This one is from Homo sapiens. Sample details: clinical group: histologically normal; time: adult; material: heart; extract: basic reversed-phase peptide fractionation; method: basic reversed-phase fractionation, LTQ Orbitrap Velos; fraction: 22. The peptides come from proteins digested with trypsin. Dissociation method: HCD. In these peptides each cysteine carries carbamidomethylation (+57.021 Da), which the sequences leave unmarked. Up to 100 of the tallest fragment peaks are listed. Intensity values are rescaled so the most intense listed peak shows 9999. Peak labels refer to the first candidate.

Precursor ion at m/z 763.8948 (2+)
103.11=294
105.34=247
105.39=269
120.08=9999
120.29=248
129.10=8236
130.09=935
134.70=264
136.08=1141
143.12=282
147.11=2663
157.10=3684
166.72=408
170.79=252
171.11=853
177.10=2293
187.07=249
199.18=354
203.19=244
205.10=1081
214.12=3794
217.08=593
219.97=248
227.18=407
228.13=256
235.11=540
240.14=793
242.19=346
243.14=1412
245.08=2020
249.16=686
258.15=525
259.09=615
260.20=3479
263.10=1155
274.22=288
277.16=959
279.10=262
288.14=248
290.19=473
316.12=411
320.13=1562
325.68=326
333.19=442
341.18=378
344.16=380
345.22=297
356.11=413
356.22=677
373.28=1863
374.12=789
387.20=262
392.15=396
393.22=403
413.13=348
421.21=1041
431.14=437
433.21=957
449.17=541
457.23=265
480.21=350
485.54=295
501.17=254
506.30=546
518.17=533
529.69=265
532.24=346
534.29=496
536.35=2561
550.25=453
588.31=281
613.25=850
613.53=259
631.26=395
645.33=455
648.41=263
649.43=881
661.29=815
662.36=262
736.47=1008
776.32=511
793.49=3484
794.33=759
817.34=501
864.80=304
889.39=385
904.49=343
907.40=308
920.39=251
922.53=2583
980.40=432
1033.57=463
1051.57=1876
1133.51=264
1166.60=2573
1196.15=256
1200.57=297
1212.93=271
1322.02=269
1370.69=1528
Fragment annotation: y1 147.11 | y2 260.20 | y3 373.28 | y4 536.35 | y5 649.43 | y6 736.47 | y7 793.49 | y8 922.53 | y9 1051.57 | y10 1166.60 | y12 1370.69 | b1 157.10 | b2 214.12 | y1-17 130.09 | y2-18 242.19 | y9-18 1033.57 | a1 129.10 | a3 333.19 | int(GF-28) 177.10 | int(EG) 187.07 | int(IL-28) 199.18 | int(GF) 205.10 | int(DE-28) 217.08 | int(IL) 227.18 | int(FD-28) 235.11 | int(GSL-18) 240.14 | int(DE) 245.08 | int(LY-28) 249.16 | int(GSL) 258.15 | int(EE) 259.09 | int(FD) 263.10 | int(LY) 277.16 | int(EEG) 316.12 | int(GFD) 320.13 | int(DEE-18) 356.11 | int(DEE) 374.12 | int(FDE) 392.15 | int(GSLY) 421.21 | int(DEEG) 431.14 | int(GFDE) 449.17 | immonium F 120.08 | immonium Y 136.08
Suggested sequence: [Carbamyl]-LGFDEEGSLYILK
Probability: 99%
Other possibilities: n/a
Modifications: carbamylation on the N-terminus | Molecular formula: C70H107N15O23 | Monoisotopic mass: 1525.7664 Da | Precursor mass error: +5.6 ppm | Backbone bonds with an ion: 12 of 12 | Protein match: Calsequestrin-2 (CASQ2, O14958) | Protein's organism: Homo sapiens | Precursor neutral mass: 1525.775 Da | Order not fixed by the main ion series: none